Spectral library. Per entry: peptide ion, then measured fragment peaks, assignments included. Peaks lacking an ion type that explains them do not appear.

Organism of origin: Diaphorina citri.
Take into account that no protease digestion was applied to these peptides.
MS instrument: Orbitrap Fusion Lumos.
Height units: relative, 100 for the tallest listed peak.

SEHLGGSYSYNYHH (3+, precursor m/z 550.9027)
110.071 = 29 imm(H),
136.076 = 100 imm(Y),
156.076 = 21 y1,
251.151 = 5 internal-HL,
275.125 = 13 y2-18,
293.136 = 13 y2,
301.128 = 9 internal-YH,
354.140 = 19 b3,
367.159 = 6 y5^2+,
410.676 = 5 y6^2+,
415.175 = 8 internal-NYH,
456.202 = 8 y3,
467.227 = 13 b4,
570.242 = 25 y4,
581.266 = 6 b6,
650.287 = 19 b7-18,
668.299 = 17 b7,
733.302 = 14 y5,
813.359 = 7 b8-18,
820.332 = 22 y6,
831.366 = 9 b8,
900.385 = 10 b9-18,
918.387 = 10 b9
Match confidence: firm, 99%

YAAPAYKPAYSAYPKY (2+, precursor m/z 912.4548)
136.076 = 49 imm(Y),
141.102 = 8 internal-AP-28,
169.097 = 31 internal-AP,
207.113 = 23 a2,
226.155 = 100 internal-KP,
235.107 = 60 b2,
240.134 = 10 internal-AAP,
292.165 = 17 y2-18,
306.145 = 15 b3,
310.175 = 19 y2,
332.160 = 41 internal-PAY,
389.217 = 11 y3-18,
403.198 = 14 b4,
407.228 = 80 y3,
460.254 = 25 internal-PAYK,
474.231 = 11 b5,
490.231 = 11 internal-PAYSA,
570.289 = 15 y4,
637.299 = 12 b6,
653.293 = 19 internal-PAYSAY,
759.885 = 25 y13^2+,
795.405 = 9 y14^2+,
1059.519 = 54 y9,
1183.576 = 12 b11,
1187.608 = 16 y10,
1254.605 = 8 b12,
1350.663 = 8 y11,
1417.688 = 13 b13,
1518.744 = 12 y13
Match confidence: firm, 99%

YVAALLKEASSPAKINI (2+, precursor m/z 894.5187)
136.076 = 100 imm(Y),
141.102 = 13 internal-PA-28,
169.097 = 18 internal-PA,
200.139 = 12 internal-AK,
228.134 = 17 y2-18,
235.144 = 68 a2,
246.145 = 13 y2,
256.165 = 15 internal-AAL,
263.139 = 49 b2,
297.192 = 42 internal-PAK,
334.176 = 51 b3,
405.214 = 48 b4,
487.327 = 18 y4,
490.304 = 19 a5,
518.298 = 41 b5,
631.383 = 23 b6,
655.414 = 33 y6,
762.938 = 11 b15-18^2+,
763.451 = 24 y15^2+,
771.948 = 39 b15^2+,
828.977 = 16 b16^2+,
829.474 = 42 y8,
888.522 = 16 b8,
900.514 = 11 y9,
959.559 = 18 b9,
1029.557 = 18 y10,
1133.617 = 17 b11,
1157.653 = 24 y11,
1270.736 = 20 y12,
1301.719 = 15 b13
Match confidence: firm, 99%